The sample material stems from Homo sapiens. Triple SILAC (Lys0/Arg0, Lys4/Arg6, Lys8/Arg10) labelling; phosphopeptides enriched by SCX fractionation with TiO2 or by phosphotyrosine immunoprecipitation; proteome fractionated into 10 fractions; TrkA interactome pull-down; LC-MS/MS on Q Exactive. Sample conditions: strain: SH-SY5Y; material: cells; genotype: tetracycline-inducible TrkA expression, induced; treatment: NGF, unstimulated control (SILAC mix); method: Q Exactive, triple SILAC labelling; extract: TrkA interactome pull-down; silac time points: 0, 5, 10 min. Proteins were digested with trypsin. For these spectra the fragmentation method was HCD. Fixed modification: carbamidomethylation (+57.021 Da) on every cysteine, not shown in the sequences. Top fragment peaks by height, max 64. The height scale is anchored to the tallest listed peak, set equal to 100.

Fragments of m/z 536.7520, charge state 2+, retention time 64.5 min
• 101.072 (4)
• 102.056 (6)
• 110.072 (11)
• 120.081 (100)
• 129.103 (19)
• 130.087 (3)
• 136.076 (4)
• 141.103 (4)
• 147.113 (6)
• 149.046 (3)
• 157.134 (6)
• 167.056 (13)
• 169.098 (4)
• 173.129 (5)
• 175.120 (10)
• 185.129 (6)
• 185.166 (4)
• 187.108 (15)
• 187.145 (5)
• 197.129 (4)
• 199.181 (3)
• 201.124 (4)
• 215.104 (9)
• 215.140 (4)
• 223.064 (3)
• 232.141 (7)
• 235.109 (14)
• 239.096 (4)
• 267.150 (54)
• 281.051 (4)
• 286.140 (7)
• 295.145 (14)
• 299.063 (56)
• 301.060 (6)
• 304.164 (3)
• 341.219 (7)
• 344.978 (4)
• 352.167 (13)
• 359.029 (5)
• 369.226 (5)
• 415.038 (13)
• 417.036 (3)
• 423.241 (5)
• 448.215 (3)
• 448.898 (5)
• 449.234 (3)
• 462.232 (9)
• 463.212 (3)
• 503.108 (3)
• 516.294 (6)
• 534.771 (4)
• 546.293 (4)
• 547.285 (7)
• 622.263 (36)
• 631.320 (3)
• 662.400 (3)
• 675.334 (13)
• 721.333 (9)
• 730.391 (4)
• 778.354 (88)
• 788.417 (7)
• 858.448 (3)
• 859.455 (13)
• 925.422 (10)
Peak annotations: y1 +R at 175.120; y2 +G at 232.141; y4 +TE at 462.232; y5 +C at 622.263; y6 +V at 721.333; y7 +G at 778.354; y8 +F at 925.422; y8²⁺ at 463.212; b2 +FF at 295.145; b3 +G at 352.167; a2 at 267.150; FGV internal at 304.164; immonium E at 102.056; immonium F at 120.081
Leading candidate: FFGVCTEGR [high, 99%]
Mods: only the fixed ones; Calculated monoisotopic mass: 1071.4808 Da; Precursor mass error: +8.1 ppm; Share of listed intensity explained: 50%; Bond coverage: 7 of 8; Precursor neutral mass: 1071.489 Da; Stretches of unproven order: T6-E7